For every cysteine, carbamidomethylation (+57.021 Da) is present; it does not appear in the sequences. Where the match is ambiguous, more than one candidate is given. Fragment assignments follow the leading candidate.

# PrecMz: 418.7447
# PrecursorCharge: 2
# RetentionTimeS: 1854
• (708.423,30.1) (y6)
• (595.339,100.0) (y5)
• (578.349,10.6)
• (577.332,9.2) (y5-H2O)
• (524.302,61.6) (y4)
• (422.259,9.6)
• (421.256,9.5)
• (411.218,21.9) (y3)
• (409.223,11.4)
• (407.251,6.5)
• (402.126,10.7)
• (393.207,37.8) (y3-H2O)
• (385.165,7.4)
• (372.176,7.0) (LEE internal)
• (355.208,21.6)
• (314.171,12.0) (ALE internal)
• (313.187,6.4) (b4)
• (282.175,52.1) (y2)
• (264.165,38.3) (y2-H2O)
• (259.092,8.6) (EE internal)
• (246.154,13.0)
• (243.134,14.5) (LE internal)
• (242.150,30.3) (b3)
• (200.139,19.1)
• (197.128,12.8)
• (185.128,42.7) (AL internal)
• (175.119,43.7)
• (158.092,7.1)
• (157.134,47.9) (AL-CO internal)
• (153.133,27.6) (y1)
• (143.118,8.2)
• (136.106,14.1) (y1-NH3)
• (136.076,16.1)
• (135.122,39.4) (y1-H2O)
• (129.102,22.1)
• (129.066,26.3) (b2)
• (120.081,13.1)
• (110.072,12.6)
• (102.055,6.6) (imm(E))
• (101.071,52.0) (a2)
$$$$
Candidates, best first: {"GALALEEK(+6)": "firm, 99%"}
PTMs: a heavy SILAC label on K8 | Molecular formula: C30[13C]6H63N9O13 | Bond coverage: 6 of 7 | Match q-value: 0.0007 | Protein: Myosin-9 (Myh9, Q8VDD5) | Organism: Mus musculus | Residues whose order the peaks leave open: G1-A2

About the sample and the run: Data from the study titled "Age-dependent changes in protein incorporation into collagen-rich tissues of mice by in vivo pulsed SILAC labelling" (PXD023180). Sample organism: Mus musculus. Sample details: treatment: pulsed SILAC heavy lysine diet. Proteins were proteolysed with trypsin. The peptide ions were fragmented by HCD.